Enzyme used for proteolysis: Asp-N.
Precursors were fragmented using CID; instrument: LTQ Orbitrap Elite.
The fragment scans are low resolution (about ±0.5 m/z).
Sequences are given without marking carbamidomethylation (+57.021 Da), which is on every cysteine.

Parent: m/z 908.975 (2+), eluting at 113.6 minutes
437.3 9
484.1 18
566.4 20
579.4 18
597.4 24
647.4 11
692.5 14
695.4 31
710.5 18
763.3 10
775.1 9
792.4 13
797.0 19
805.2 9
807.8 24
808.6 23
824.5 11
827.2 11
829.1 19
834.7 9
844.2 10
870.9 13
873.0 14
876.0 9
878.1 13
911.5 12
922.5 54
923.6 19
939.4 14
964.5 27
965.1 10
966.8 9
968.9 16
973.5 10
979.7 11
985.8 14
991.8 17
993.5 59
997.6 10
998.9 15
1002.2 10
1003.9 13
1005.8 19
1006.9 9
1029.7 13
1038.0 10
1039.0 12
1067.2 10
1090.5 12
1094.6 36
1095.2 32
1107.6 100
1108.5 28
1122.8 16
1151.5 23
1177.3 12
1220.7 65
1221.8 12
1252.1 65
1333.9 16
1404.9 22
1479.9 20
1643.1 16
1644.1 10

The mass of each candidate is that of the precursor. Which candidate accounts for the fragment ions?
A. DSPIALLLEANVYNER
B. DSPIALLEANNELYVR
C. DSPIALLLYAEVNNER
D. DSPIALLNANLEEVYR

Choose D, DSPIALLNANLEEVYR. Totals of matched b and y ions: 9 for A, 10 for B, 9 for C and 19 for D.

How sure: 99%
Peaks accounted for: y3 437.3 | b5 484.1 | y4 566.4 | b6-H2O 579.4 | b6 597.4 | b7-H2O 692.5 | y5 695.4 | b7 710.5 | b8 824.5 | y7 922.5 | y7 iso1 923.6 | y8 993.5 | y9-NH3 1090.5 | y9 1107.6 | y9 iso1 1108.5 | b11 1122.8 | y10 1220.7 | y10 iso1 1221.8 | y11 1333.9 | y12 1404.9 | b14 1479.9 | b15 1643.1 | b15 iso1 1644.1